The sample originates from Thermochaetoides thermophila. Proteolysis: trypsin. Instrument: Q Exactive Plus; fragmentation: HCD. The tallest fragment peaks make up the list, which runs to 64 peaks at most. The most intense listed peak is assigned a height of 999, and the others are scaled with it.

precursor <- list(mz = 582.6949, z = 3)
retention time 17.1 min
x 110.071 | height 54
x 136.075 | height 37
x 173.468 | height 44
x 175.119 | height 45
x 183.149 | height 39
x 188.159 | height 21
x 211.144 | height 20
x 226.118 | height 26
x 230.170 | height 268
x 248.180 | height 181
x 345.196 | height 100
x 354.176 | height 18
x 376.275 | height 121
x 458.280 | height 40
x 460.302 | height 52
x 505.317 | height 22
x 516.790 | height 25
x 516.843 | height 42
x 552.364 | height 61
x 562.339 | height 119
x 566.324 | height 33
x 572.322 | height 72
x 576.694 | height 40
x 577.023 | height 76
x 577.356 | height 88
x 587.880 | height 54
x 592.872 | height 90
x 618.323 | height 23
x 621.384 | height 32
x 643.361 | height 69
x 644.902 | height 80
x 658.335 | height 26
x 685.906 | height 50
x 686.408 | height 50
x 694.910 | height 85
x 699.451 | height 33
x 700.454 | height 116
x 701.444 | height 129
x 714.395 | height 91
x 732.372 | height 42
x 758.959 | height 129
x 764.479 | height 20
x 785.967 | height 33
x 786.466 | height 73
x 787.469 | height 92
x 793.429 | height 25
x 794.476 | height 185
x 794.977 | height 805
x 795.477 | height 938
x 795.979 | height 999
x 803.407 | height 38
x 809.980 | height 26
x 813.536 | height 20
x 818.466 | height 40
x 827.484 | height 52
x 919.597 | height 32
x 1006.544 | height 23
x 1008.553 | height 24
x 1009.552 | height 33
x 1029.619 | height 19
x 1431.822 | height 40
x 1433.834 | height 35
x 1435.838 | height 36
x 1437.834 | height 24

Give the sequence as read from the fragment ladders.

Converting the precursor at m/z 582.6949 (3+) to neutral mass gives 1745.063 Da.

The y series is read from the C-terminus and starts from water plus a proton (19.018):
y1 376.275: +357.257 = K(+229.16)
y2 505.317: +129.042 = E
y3 562.339: +57.022 = G
y4 919.597: +357.258 = K(+229.16)
The whole peptide (MH+) lies 826.47 above the last y ion, matching a gap (residues unknown)

For the b series, read from the N-terminus and start from a proton (1.007):
b1 345.196: +344.189 = D with the terminal +229.16
b2 458.280: +113.084 = L/I
b3 572.322: +114.042 = N
b4 643.361: +71.039 = A
b5 714.395: +71.034 = A
b6 827.484: +113.089 = L/I

The peptide in the match is (+229.16)-DLNAAIK(+229.16)GEK(+229.16), at 1745.066 Da by calculation. Telling L from I takes more than these masses.

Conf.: confident
Peak identities: 230.170 tag ion | 701.444 y9++ | 376.275 y1 | 562.339 y3 | 345.196 b1 | 714.395 b5 | 592.872 b7++ | 577.356 prec-NH3+++ isotope | 644.902 y8++ | 577.023 prec-NH3+++ | 572.322 b3 | 643.361 b4 | 552.364 y6++ | 587.880 y7++ | 460.302 y4++ | 827.484 b6 | 686.408 b9++ isotope | 685.906 b9++ | 516.843 y5++ | 576.694 prec-H2O+++ | 458.280 b2 | 621.384 b8++ | 919.597 y4 | 505.317 y2